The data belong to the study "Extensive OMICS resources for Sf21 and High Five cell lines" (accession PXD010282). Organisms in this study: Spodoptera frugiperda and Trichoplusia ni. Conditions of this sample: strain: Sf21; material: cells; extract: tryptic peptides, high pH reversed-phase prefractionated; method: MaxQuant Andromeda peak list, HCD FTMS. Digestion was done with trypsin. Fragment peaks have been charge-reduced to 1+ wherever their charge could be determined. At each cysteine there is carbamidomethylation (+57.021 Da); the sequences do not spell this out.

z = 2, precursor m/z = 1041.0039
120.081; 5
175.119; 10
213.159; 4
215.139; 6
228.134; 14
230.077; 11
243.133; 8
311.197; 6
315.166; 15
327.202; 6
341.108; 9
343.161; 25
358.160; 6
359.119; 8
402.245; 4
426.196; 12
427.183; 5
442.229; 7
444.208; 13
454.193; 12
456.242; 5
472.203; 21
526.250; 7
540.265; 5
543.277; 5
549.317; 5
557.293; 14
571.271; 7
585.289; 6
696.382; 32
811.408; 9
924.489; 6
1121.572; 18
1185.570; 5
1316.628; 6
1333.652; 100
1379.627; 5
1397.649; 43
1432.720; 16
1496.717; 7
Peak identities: 120.081 -> F immonium, 175.119 -> y1, 215.139 -> a2, 228.134 -> int GGI, 230.077 -> int DGG, 243.133 -> b2, 327.202 -> int GGIV, 343.161 -> int DGGI, 358.160 -> b3, 359.119 -> int EDGG, 402.245 -> y3, 426.196 -> int VPDN, 444.208 -> a5, 454.193 -> b5-H2O, 472.203 -> b5, 549.317 -> y4, 557.293 -> a6, 585.289 -> b6, 696.382 -> y5, 811.408 -> y6, 924.489 -> y7, 1121.572 -> y9-CH4SO, 1185.570 -> y9, 1333.652 -> y11-CH4SO, 1379.627 -> y11-H2O, 1397.649 -> y11, 1432.720 -> y12-CH4SO, 1496.717 -> y12
Proposed sequence: IEDGGIVPDNM(+15.99)IDFFNLR
Match probability: 0.99
Mods: oxidation on M11
Monoisotopic mass: 2079.9935 Da
Precursor error: -0.1 ppm
Explained intensity: 84%
Cleavages seen: 12 of 17
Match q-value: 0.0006
Measured neutral mass: 2079.993 Da
Residues the ladder does not order: I1-E2, P8-D9, N10-M11, N16-L17